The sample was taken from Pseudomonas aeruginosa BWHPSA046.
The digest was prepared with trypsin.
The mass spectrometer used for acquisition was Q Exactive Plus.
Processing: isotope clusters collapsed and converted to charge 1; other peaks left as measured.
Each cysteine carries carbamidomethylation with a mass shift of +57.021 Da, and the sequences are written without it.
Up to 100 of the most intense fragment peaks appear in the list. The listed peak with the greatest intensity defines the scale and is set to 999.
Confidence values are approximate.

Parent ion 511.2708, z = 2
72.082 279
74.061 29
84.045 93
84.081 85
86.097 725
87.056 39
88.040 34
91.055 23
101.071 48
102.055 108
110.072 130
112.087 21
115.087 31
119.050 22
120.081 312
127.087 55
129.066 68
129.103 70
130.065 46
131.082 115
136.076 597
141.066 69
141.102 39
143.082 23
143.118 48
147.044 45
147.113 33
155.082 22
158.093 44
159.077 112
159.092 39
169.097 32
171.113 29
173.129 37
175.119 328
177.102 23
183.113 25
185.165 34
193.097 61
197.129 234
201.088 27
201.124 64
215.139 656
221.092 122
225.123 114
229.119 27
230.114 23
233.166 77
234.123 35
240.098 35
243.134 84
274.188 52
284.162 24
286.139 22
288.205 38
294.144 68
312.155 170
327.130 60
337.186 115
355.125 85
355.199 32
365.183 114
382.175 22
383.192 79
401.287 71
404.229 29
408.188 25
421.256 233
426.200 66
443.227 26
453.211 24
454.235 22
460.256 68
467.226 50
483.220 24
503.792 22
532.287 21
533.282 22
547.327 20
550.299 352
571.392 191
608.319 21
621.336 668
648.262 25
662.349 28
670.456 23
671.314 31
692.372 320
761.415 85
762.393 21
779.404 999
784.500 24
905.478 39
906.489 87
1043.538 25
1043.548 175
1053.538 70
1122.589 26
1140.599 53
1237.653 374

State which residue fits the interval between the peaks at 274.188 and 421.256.
The match is phenylalanine (F): gap 147.068, residue mass 147.068.

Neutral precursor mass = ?
Using (m/z − 1.00728) × 2, the mass is 1020.527 Da.

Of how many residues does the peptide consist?
9 amino acid residues.

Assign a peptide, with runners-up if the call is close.
ELSAAEFVR
Conf.: 99%
Other contenders: none

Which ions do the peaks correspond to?
imm. V 72.082 | imm. E-H2O 84.045 | imm. L/I 86.097 | a1 102.055 | imm. R-NH3 112.087 | AA-CO internal 115.087 | imm. F 120.081 | SA-CO internal 131.082 | SA-H2O internal 141.066 | AA internal 143.082 | y1-NH3 158.093 | SA internal 159.077 | LS-CO internal 173.129 | y1 175.119 | LS-H2O internal 183.113 | AE internal 201.088 | LS internal 201.124 | a2 215.139 | b2-H2O 225.123 | SAA internal 230.114 | b2 243.134 | y2 274.188 | b3-H2O 312.155 | b4-H2O 383.192 | y3-NH3 404.229 | y3 421.256 | y4-H2O 532.287 | y4 550.299 | y5 621.336 | y6 692.372 | y7 779.404

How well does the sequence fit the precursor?
Error +3.0 ppm vs. calculated m/z 511.2693.

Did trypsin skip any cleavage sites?
There are none.